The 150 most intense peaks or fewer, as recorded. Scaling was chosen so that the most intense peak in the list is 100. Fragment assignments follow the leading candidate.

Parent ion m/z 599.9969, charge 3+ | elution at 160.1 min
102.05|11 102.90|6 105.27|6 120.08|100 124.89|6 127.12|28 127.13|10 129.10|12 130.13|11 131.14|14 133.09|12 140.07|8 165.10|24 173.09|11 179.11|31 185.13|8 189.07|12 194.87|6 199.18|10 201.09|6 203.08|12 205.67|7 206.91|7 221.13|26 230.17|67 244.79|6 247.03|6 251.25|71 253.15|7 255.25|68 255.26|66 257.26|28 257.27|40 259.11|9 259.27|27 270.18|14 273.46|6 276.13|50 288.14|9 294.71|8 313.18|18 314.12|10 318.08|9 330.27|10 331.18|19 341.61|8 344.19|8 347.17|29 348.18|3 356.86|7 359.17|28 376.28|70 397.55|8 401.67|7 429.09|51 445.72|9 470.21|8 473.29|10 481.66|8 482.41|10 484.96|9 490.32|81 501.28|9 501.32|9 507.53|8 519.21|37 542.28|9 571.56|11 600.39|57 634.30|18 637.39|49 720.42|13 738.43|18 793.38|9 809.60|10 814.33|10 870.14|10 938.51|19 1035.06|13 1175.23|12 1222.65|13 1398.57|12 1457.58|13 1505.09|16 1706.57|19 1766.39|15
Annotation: 376.28 = y1; 490.32 = y2; 637.39 = y3; 738.43 = y4; 938.51 = y6; 276.13 = b2; 347.17 = b3; 634.30 = b6; 473.29 = y2-NH3; 720.42 = y4-H2O; 259.11 = b2-NH3; 270.18 = internal GVI; 288.14 = internal MGV; 359.17 = internal AMGV; 102.05 = imm(E); 120.08 = imm(F); 230.17 = cleaved tag; 127.12 = reporter ion; 127.13 = reporter ion; 130.13 = reporter ion; 131.14 = reporter ion; 348.18 = b3 iso1
Call: FQAMGVIIAETFNK[TMT6plex]
Confidence: 99%
PTMs: a TMT 6/10/11-plex tag on K14; Formula: C80[13C]4H133N18[15N]O22S; Precursor error: -0.5 ppm; Backbone bonds with an ion: 8 of 13; Measured neutral mass: 1796.969 Da; Stretches of unproven order: F1-Q2, M4-V6, A9-E10

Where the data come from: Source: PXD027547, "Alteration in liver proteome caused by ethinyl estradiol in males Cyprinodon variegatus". The specimen is from Cyprinodon variegatus. Liver proteins extracted in urea/thiourea/CHAPS by sonication, acetone precipitated, trypsin digested, TMT10-plex labelled, pooled, high-pH reversed-phase fractionated into 8 fractions; nanoLC (EASY-nLC) ESI-MS/MS on LTQ Orbitrap Elite. Protein digestion was performed with trypsin. The instrument used was LTQ Orbitrap Elite.